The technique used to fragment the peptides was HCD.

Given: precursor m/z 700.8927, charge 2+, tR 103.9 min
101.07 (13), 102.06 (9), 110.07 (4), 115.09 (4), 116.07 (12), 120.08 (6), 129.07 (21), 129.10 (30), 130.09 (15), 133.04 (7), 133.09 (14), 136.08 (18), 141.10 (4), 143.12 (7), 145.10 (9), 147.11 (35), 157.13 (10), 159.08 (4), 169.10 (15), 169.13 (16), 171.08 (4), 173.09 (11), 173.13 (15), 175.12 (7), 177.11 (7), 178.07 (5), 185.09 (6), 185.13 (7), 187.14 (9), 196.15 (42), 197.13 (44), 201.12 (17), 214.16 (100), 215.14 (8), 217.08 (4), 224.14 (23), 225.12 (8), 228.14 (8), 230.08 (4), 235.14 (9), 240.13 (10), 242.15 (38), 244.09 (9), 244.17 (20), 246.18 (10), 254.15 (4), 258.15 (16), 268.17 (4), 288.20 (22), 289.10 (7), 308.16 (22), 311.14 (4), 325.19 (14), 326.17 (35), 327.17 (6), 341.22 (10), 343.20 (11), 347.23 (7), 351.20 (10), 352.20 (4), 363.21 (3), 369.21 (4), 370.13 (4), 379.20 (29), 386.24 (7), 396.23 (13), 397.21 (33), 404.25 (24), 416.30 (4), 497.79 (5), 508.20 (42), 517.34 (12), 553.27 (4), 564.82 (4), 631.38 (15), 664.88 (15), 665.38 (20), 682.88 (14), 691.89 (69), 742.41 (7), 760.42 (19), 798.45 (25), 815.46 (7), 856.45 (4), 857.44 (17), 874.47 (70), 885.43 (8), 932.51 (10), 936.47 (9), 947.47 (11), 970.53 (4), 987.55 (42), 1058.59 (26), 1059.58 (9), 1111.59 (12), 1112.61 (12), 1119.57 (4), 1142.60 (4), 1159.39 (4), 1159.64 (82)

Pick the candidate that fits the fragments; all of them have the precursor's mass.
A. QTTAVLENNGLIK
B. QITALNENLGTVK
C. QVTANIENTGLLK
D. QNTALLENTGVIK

The peptide is QITALNENLGTVK (B).

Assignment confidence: very high, 99%
Fragment annotation:
mz,ion
214.16,a2
1159.64,y11
874.47,y8
691.89,parent-H2O++
197.13,internal IT-H2O
987.55,y9
242.15,b2
147.11,y1
326.17,b3-NH3
397.21,b4-NH3
129.10,y1-H2O
1058.59,y10
404.25,y4
224.14,b2-H2O
760.42,y7
857.44,y8-NH3
201.12,internal TV
258.15,internal GTV
130.09,y1-NH3
631.38,y6
173.13,internal TV-CO
325.19,b3-H2O
396.23,b4-H2O
101.07,a1
517.34,y5
173.09,internal TA
343.20,b3
246.18,y2
157.13,internal AL-CO
240.13,internal GTV-H2O
187.14,internal IT-CO
145.10,internal TA-CO
244.09,internal NE
102.06,immonium E
215.14,internal IT
225.12,b2-NH3
228.14,internal LN
185.13,internal AL
347.23,y3
742.41,y7-H2O
386.24,y4-H2O
159.08,internal GT
970.53,y9-NH3
856.45,y8-H2O
1142.60,y11-NH3